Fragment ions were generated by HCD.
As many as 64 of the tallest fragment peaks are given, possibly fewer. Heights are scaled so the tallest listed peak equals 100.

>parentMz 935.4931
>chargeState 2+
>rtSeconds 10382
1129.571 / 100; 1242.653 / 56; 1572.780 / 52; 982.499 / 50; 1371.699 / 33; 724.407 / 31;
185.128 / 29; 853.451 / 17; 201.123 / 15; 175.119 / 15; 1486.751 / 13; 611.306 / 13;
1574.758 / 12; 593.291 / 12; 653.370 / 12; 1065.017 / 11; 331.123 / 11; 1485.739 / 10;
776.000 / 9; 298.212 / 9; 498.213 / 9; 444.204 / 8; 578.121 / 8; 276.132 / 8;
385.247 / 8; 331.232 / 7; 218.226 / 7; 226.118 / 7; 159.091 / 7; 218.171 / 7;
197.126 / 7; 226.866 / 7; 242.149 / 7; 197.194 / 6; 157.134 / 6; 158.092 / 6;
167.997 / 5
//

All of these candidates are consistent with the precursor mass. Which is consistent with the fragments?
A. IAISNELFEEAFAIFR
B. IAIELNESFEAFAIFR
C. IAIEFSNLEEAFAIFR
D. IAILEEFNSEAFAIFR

Final answer: A, IAISNELFEEAFAIFR. Compare the matched b and y ions: 13 for A, 7 for B, 8 for C and 7 for D.

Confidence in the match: 0.99
Peak identities: 157.13: a2, 158.09: y1-NH3, 175.12: y1, 185.13: b2, 201.12: internal IS, 298.21: b3, 331.12: internal SNE, 385.25: b4, 611.31: b6-NH3, 653.37: y5, 724.41: y6, 853.45: y7, 982.50: y8, 1129.57: y9, 1242.65: y10, 1371.70: y11, 1485.74: y12, 1486.75: y12 13C, 1572.78: y13